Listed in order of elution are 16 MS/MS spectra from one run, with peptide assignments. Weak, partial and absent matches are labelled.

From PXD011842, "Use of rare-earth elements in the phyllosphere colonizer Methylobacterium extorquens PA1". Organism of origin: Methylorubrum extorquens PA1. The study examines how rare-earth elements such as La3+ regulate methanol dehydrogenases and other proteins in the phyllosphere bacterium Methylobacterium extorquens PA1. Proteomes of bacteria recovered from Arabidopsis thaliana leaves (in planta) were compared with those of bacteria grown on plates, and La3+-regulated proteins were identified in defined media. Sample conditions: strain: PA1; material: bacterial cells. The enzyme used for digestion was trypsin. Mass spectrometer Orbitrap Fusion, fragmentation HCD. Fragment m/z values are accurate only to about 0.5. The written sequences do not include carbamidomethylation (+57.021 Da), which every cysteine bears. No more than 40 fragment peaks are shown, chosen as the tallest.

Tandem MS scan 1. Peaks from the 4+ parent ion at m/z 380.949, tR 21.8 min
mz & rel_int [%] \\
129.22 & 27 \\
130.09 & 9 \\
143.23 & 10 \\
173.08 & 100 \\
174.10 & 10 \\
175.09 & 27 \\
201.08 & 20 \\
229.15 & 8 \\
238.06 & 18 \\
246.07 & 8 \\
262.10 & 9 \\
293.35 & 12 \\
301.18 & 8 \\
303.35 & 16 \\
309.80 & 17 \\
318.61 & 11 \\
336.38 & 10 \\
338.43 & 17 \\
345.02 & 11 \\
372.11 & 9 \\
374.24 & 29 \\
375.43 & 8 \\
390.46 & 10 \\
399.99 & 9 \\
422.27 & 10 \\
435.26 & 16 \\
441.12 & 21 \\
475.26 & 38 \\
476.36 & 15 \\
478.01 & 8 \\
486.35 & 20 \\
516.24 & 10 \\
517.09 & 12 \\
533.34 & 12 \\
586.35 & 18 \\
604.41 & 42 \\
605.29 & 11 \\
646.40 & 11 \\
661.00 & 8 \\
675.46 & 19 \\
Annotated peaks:
ion	m/z
y1 +R	175.09
y2 +K	303.35
y3 +A	374.24
y4 +T	475.26
y5 +E	604.41
y6 +A	675.46
y6++	338.43
y9++ +KDL	516.24
y11++ +CE	661.00
b2 +SL	201.08
b4++ +CE	246.07
b5++ +K	309.80
y5-H2O	586.35
a2	173.08
y3 M+1	375.43
y4 M+1	476.36
y5 M+1	605.29
Top hit: SLCEKDLAETAKR, 99%
Protein match: Phosphoglycerate kinase (pgk, A9W5A7)
Protein positions: 238-250
Organism: Methylorubrum extorquens

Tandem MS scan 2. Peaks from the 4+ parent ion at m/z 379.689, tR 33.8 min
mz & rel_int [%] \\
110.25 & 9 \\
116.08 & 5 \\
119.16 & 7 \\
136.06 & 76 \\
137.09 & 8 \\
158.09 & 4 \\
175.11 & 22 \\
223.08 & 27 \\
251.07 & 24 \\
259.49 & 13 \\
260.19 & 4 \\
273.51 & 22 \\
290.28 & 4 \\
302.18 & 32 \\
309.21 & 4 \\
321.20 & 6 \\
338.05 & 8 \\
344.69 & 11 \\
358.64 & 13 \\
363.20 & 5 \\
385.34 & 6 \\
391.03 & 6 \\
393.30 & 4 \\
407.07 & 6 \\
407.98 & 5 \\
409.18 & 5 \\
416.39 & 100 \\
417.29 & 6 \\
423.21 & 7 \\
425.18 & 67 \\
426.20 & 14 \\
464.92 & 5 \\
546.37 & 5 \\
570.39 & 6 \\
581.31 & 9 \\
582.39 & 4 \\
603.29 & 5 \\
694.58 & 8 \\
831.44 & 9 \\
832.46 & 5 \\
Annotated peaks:
ion	m/z
y1 +R	175.11
y2 +Y	338.05
y3 +S	425.18
b2 +HL	251.07
b5++ +GTH	273.51
b6 +G	603.29
b6++	302.18
b7++ +L	358.64
b8 +D	831.44
b8++	416.39
b9++ +P	464.92
y1-NH3	158.09
y2-NH3	321.20
b3-H2O	290.28
a2	223.08
imm Y	136.06
y3 M+1	426.20
b8 M+1	832.46
Top hit: HLGTHGLDPYSYR, 99%
Protein match: MucR family transcriptional regulator (BK022_02285, A0A1S1PA01)
Protein positions: 94-106
Organism: Methylorubrum extorquens

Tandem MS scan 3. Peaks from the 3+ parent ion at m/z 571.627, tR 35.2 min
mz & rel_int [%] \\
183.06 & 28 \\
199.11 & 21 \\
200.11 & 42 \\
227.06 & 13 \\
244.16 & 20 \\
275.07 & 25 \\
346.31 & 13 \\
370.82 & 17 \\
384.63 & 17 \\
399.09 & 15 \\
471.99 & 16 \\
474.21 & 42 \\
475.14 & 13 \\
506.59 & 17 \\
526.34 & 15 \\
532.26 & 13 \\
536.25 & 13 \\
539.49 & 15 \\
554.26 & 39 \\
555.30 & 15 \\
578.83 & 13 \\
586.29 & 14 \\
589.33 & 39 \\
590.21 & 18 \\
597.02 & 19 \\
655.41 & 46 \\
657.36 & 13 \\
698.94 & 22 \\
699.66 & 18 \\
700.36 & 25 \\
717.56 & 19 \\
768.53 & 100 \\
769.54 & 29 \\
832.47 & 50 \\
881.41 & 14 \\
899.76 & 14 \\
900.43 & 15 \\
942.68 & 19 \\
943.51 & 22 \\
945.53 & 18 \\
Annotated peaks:
ion	m/z
y4	474.21
y5 +D	589.33
y7 +DQ	832.47
y8 +I	945.53
b6	655.41
b7 +L	768.53
y6-NH3	700.36
y4 M+1	475.14
y5 M+1	590.21
b7 M+1	769.54
Top hit: GVRDVQLIDQDGQNR, 99%
Protein match: Translation initiation factor IF-3 (infC, B7KV98)
Protein positions: 17-31
Organism: Methylorubrum extorquens

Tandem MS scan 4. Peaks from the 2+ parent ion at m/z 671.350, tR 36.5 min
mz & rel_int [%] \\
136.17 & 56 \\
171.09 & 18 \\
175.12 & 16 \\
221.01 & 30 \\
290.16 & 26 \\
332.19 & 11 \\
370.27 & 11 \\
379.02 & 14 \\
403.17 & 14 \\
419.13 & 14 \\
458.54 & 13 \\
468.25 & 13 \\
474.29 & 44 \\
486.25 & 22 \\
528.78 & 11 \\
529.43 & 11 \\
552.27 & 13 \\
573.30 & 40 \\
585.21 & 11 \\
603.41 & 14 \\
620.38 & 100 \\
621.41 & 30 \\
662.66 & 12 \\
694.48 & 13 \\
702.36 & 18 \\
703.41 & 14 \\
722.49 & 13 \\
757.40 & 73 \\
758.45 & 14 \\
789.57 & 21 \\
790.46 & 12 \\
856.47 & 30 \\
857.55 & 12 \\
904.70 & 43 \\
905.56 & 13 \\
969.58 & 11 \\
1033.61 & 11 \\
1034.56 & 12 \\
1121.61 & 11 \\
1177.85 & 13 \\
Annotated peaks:
ion	m/z
y1 +R	175.12
y6	620.38
y7 +H	757.40
y8 +V	856.47
y9 +L	969.58
y10++ +S	528.78
b2 +AV	171.09
b5 +DSL	486.25
b6 +V	585.21
b7 +H	722.49
b5-H2O	468.25
prec-H2O++	662.66
imm Y	136.17
y6 M+1	621.41
y7 M+1	758.45
y8 M+1	857.55
Top hit: AVDSLVHPYAGGR, 99%
Protein match: Adenine phosphoribosyltransferase (apt, A9W0A8)
Protein positions: 42-54
Organism: Methylorubrum extorquens

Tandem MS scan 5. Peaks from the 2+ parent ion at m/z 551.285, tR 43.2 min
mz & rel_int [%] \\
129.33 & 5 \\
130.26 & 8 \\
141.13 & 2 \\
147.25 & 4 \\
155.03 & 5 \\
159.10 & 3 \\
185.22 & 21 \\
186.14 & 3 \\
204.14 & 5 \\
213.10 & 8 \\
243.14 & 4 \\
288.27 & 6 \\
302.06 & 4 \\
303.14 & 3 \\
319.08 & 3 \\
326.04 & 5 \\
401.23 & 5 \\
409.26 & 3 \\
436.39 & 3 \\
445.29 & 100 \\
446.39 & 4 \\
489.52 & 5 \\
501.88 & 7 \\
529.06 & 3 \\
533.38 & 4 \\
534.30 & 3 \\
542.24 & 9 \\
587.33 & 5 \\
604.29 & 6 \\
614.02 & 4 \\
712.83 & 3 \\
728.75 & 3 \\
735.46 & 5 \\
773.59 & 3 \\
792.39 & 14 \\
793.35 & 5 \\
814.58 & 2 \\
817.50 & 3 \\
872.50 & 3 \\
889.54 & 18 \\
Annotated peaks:
ion	m/z
y1 +K	147.25
y2 +G	204.14
y5 +GEV	489.52
y6 +D	604.29
y7 +M	735.46
y8 +G	792.39
y9 +P	889.54
y9++	445.29
y10++ +L	501.88
b2 +VL	213.10
y1-NH3	130.26
y6-NH3	587.33
y9-NH3	872.50
a2	185.22
prec-H2O++	542.24
y8 M+1	793.35
Top hit: VLPGMDGEVGK, 99%

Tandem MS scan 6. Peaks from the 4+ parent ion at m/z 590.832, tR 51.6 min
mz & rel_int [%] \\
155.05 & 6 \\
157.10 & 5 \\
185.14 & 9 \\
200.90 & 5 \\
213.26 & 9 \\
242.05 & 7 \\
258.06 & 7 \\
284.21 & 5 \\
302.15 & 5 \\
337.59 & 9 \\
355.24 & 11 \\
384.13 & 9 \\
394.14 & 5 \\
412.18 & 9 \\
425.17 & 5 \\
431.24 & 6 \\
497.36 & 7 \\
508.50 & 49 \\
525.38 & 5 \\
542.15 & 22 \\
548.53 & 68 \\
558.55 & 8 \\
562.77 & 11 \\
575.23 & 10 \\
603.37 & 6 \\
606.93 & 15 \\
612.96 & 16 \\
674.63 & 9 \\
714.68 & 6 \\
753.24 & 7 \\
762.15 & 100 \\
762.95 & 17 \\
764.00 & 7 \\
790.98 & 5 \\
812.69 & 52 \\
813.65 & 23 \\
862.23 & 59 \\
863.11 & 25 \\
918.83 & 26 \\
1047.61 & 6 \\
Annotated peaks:
ion	m/z
y3 +QKR	431.24
y5 +GD	603.37
y5++	302.15
y6 +A	674.63
y6++	337.59
y15++	762.15
y15+++	508.50
y16++ +T	812.69
y16+++	542.15
y17++ +V	862.23
y17+++	575.23
y18++ +I	918.83
y18+++	612.96
b4	355.24
b5 +G	412.18
b6 +L	525.38
y1-H2O	157.10
y18-H2O+++	606.93
b5-H2O	394.14
Top hit: IGPSGLIVTPGIRPAGAEAGDQKR, 90%
Protein match: Orotidine 5'-phosphate decarboxylase (pyrF, A9W2W3)
Protein positions: 168-191
Organism: Methylorubrum extorquens

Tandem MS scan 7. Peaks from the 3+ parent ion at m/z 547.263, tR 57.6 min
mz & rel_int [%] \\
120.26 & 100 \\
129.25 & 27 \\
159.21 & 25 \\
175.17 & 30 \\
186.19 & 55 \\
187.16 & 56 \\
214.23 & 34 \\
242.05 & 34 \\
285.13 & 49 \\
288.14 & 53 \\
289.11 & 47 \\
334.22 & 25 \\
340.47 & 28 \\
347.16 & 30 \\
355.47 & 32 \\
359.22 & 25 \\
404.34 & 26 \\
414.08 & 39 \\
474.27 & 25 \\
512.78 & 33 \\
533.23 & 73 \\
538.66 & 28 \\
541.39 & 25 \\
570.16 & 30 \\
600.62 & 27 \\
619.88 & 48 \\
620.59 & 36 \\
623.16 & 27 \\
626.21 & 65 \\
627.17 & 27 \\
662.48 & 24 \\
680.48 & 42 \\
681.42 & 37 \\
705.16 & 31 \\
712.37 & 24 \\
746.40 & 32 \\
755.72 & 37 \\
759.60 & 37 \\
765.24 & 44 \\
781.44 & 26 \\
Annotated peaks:
ion	m/z
y3 +AEK	347.16
y5 +AD	533.23
y6 +F	680.48
y7 +T	781.44
y11++	626.21
b2 +LQ	242.05
b6	712.37
a2	214.23
prec-H2O+++	541.39
imm F	120.26
Top hit: LQFHEGFTFADAEK, 99%

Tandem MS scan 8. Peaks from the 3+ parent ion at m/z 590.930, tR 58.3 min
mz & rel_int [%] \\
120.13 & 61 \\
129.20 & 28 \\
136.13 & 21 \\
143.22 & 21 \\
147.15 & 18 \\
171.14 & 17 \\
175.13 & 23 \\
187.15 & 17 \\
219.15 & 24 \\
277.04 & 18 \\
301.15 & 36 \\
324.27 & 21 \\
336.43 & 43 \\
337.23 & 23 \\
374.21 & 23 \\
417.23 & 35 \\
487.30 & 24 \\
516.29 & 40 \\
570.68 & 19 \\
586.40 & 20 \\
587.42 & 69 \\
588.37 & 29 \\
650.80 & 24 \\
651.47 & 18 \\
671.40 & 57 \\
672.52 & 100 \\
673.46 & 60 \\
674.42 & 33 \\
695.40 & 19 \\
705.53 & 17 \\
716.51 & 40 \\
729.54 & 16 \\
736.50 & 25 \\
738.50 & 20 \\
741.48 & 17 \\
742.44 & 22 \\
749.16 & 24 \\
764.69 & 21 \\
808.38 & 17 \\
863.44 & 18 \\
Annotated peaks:
ion	m/z
y1 +R	175.13
y3 +QN	417.23
y4 +V	516.29
y5 +A	587.42
y6 +E	716.51
y7 +F	863.44
y12++	705.53
a2	219.15
imm F	120.13
y5 M+1	588.37
Top hit: VFDGEEACFEAVQNR, 99%
Protein match: Dihydroxy-acid dehydratase (ilvD, A0A1P8QVI2)
Protein positions: 416-430
Organism: Methylorubrum extorquens

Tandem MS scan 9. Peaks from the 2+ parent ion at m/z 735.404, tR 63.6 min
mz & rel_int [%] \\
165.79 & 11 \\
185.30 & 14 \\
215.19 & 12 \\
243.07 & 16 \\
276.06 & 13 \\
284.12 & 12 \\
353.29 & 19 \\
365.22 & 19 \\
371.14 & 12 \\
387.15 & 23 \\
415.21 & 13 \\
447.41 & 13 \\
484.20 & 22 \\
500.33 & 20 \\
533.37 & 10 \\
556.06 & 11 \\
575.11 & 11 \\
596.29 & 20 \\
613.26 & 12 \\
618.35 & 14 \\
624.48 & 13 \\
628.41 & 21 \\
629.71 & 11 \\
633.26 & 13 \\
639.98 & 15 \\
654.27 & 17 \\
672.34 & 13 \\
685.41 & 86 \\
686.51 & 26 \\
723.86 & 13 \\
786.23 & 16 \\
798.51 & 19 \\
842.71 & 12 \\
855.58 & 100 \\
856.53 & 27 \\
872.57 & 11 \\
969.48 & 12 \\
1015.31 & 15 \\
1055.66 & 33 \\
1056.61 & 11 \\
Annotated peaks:
ion	m/z
y7	685.41
y8 +L	798.51
y9 +G	855.58
y11 +SL	1055.66
b4	415.21
b7 +SLG	672.34
y5-NH3	500.33
b5-H2O	484.20
y7 M+1	686.51
y9 M+1	856.53
y11 M+1	1056.61
Top hit: ATLESLGLPAEAAAR, 90%

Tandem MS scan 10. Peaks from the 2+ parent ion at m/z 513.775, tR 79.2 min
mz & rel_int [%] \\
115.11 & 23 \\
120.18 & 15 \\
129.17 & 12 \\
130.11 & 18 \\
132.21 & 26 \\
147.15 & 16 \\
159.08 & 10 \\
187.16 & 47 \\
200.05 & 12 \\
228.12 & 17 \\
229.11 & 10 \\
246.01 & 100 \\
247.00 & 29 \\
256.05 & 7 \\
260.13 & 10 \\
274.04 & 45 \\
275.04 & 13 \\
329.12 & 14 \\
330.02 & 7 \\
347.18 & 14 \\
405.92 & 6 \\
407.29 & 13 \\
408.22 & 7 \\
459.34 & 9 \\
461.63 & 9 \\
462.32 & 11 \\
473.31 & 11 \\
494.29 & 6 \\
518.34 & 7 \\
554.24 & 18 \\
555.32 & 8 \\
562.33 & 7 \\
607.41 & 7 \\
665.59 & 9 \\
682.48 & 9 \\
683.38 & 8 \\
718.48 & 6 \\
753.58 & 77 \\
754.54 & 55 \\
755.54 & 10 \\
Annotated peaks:
ion	m/z
y1 +K	147.15
y2 +L	260.13
y3 +F	407.29
y4 +F	554.24
y5 +Q	682.48
y6 +A	753.58
b2 +SW	274.04
b4 +AQ	473.31
y1-H2O	129.17
y1-NH3	130.11
b2-H2O	256.05
a2	246.01
imm F	120.18
imm W	159.08
y4 M+1	555.32
Top hit: SWAQFFLK, 99%

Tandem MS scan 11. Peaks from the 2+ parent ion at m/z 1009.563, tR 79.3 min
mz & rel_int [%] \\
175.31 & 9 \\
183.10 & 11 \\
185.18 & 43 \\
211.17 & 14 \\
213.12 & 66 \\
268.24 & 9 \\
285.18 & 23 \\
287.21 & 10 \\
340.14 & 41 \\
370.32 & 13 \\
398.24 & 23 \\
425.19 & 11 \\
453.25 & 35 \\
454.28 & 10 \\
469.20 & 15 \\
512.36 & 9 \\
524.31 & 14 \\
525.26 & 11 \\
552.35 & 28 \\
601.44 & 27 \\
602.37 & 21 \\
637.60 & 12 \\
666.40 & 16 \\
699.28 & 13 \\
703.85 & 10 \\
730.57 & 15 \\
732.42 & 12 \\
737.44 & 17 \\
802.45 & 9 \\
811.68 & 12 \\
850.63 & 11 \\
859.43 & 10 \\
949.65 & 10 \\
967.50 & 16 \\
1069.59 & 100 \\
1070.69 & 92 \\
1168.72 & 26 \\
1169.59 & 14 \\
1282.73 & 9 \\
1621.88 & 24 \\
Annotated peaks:
ion	m/z
y7	601.44
y8 +E	730.57
y9 +E	859.43
y11 +PL	1069.59
y12 +V	1168.72
b2 +IV	213.12
b4 +GQ	398.24
b7 +PLE	737.44
b8 +I	850.63
b9 +V	949.65
a2	185.18
a4	370.32
y12 M+1	1169.59
Top hit: IVGQPLEIVPLEEPAAASGK, 90%
Protein match: Putative ABC-type Co2+ transport system, periplasmic component (Mchl_1473, B7KRY6)
Protein positions: 136-155
Organism: Methylorubrum extorquens

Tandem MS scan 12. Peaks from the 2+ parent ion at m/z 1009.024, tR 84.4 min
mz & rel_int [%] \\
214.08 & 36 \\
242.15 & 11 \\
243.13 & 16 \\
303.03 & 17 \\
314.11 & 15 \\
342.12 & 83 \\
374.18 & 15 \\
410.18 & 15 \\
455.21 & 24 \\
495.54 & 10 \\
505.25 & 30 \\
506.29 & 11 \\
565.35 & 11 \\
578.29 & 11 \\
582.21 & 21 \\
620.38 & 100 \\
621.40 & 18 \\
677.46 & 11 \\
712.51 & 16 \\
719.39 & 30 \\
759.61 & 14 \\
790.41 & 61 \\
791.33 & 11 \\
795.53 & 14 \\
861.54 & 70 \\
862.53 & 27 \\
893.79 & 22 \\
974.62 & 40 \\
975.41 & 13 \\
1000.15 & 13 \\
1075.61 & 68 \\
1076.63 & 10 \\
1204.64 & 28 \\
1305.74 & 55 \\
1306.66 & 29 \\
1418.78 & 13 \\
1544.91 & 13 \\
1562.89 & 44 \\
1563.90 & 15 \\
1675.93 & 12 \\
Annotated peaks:
ion	m/z
y2 +QR	303.03
y3 +A	374.18
y4 +M	505.25
y5 +D	620.38
y6 +V	719.39
y7 +A	790.41
y8 +A	861.54
y9 +L	974.62
y10 +T	1075.61
y11 +E	1204.64
y12 +T	1305.74
y13 +L	1418.78
y15 +GS	1562.89
y16 +I	1675.93
b2 +VN	214.08
b3 +Q	342.12
b4 +I	455.21
b7 +GSL	712.51
y15-H2O	1544.91
y17-H2O++	893.79
b5-NH3	495.54
b6-NH3	582.21
b8-H2O	795.53
a3	314.11
prec-H2O++	1000.15
y4 M+1	506.29
y5 M+1	621.40
y7 M+1	791.33
y8 M+1	862.53
y10 M+1	1076.63
y12 M+1	1306.66
y15 M+1	1563.90
Top hit: VNQIGSLTETLAAVDMAQR, 99%
Protein match: Enolase (eno, A9W6G9)
Protein positions: 338-356
Organism: Methylorubrum extorquens

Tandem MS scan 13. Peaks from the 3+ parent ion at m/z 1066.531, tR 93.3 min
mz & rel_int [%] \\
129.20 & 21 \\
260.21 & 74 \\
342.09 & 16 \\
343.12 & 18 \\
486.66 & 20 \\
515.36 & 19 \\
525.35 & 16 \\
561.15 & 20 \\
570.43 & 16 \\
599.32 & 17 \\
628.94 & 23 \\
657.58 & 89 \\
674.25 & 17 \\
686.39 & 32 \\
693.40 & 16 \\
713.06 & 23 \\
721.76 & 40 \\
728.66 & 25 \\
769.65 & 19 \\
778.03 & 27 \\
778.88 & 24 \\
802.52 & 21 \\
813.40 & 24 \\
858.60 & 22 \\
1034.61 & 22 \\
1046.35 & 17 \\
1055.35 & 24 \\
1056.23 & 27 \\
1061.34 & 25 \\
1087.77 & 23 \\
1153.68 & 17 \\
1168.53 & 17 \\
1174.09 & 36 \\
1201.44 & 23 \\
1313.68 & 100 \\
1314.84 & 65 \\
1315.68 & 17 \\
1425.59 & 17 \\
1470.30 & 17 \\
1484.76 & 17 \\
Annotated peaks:
ion	m/z
y2 +LK	260.21
y5 +DAD	561.15
y6 +L	674.25
y7 +K	802.52
y10 +DVA	1087.77
y12 +PE	1313.68
y12++	657.58
y13++ +Q	721.76
y14+++ +M	525.35
b3 +LND	343.12
b6 +AGV	570.43
b18++	1056.23
y1-H2O	129.20
b13++ or y14-H2O++	778.03
b14++ or y15-H2O++	813.40
Top hit: LNDAGVWHYWQIAAMQPEDVAKLDADLK, 90%
Protein match: Small ribosomal subunit protein uS2 (rpsB, A9W4G3)
Protein positions: 305-332
Organism: Methylorubrum extorquens

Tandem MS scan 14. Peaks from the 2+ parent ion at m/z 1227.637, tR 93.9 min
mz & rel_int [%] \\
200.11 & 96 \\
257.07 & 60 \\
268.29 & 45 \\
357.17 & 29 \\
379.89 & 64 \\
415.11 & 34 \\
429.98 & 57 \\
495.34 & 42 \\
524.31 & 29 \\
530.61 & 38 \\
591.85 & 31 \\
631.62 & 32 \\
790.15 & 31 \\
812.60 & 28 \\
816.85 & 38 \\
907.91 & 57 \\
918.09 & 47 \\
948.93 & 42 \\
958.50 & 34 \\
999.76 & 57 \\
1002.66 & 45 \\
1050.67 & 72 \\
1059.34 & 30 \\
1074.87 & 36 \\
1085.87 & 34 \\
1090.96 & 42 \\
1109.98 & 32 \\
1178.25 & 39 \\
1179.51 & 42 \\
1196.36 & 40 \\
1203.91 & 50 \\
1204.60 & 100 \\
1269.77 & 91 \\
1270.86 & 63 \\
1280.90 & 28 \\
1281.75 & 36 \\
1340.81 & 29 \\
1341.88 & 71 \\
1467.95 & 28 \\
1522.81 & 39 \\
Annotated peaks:
ion	m/z
y10	1002.66
y13 +PGI	1269.77
y14 +A	1340.81
b2 +AQ	200.11
b3 +G	257.07
b6 +VPA	524.31
y13 M+1	1270.86
Top hit: AQGVPAVFGDATAPGILEAADIGSAR, 60%

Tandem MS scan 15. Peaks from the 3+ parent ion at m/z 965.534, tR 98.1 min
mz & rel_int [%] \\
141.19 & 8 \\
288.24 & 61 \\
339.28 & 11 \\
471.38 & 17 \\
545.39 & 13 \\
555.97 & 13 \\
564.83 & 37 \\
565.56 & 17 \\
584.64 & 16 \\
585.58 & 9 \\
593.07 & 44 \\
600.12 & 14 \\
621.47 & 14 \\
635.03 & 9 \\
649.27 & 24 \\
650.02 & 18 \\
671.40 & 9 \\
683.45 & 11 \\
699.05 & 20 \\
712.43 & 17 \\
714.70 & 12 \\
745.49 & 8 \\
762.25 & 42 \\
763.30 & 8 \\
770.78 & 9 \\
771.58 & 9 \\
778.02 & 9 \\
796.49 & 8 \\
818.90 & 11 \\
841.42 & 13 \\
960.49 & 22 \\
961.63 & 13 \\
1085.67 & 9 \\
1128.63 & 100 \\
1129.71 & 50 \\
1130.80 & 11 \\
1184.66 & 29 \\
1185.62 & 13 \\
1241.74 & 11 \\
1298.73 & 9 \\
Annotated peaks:
ion	m/z
y2 +IR	288.24
y5 +AAD	545.39
y7 +SL	745.49
y10 +GTG	960.49
y12 +PA	1128.63
y12++	564.83
y13 +I	1241.74
y13++	621.47
b10	1085.67
b11 +V	1184.66
b11++	593.07
b12++ +I	649.27
b13++ +V	699.05
b15++ +GS	770.78
y15-H2O++	712.43
y10 M+1	961.63
y12 M+1	1129.71
b11 M+1	1185.62
Top hit: VDTLDGLKENVIVGSLIPAGTGSLAADIR, 90%
Protein match: DNA-directed RNA polymerase subunit beta' (rpoC, A9W8N9)
Protein positions: 1343-1371
Organism: Methylorubrum extorquens

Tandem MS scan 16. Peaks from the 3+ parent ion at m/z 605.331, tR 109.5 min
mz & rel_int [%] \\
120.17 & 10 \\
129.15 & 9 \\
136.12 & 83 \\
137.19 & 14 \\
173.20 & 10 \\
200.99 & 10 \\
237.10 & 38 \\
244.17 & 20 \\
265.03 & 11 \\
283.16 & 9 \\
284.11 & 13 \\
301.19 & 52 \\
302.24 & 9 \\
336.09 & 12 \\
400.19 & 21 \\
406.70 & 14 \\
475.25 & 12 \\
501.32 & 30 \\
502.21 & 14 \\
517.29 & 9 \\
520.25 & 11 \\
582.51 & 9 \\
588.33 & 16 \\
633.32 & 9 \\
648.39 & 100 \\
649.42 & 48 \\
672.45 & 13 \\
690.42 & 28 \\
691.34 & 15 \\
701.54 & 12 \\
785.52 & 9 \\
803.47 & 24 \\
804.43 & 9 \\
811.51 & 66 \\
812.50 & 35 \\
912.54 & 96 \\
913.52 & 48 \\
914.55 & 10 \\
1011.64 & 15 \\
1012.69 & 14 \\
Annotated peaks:
ion	m/z
y2 +PK	244.17
y3 +G	301.19
y4 +V	400.19
y5 +T	501.32
y6 +F	648.39
y7 +Y	811.51
y8 +T	912.54
y9 +V	1011.64
b5	520.25
b6 +L	633.32
b7 +G	690.42
b8 +L	803.47
y3-H2O	283.16
y3-NH3	284.11
y11-H2O++	582.51
b2 or y1-H2O	129.15
imm F	120.17
imm Y	136.12
y6 M+1	649.42
b7 M+1	691.34
b8 M+1	804.43
y7 M+1	812.50
y8 M+1	913.52
Top hit: AGYDLLGLVTYFTVGPK, 99%